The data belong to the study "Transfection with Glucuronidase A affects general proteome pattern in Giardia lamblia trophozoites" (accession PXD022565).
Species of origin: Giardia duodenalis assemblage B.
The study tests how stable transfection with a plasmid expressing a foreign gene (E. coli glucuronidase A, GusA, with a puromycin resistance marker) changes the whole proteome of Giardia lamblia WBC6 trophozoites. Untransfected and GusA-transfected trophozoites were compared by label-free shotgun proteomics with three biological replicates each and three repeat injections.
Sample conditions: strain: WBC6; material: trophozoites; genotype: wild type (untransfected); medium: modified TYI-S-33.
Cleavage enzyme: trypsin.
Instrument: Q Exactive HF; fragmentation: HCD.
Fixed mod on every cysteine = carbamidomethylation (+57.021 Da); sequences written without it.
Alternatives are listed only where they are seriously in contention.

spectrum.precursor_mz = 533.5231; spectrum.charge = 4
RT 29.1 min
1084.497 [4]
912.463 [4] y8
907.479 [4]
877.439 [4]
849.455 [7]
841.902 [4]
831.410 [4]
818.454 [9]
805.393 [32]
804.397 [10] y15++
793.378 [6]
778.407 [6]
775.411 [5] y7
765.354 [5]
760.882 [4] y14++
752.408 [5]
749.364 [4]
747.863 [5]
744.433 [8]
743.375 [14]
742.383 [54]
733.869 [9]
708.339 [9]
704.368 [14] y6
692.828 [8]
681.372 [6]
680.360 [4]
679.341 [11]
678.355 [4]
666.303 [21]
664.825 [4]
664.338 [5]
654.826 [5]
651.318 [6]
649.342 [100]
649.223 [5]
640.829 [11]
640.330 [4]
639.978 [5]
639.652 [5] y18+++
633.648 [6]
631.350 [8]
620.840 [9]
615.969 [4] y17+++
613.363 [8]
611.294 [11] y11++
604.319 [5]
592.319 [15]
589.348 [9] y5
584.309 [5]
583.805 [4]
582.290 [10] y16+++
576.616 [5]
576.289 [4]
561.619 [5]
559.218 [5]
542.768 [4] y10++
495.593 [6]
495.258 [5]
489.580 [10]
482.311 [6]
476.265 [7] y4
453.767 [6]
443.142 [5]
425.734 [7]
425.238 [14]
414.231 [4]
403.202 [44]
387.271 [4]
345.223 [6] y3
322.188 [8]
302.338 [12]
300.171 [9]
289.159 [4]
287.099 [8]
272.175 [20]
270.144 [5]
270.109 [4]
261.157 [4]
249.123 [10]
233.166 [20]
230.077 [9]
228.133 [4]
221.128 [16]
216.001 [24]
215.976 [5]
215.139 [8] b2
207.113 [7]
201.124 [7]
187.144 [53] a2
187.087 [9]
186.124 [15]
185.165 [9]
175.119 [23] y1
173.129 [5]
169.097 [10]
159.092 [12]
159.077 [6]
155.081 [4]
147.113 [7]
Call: TIATHSLSVHGDHADIMAVR
Assignment confidence: high, 99%
Alternative assignments: -
Modifications: none
Molecular formula: C90H147N29O29S
Precursor mass error: -0.3 ppm
Organism: Giardia duodenalis
Measured neutral mass: 2130.063 Da
Residues whose order the peaks leave open: T1-I2, L7-V9, G11-D12, A18-V19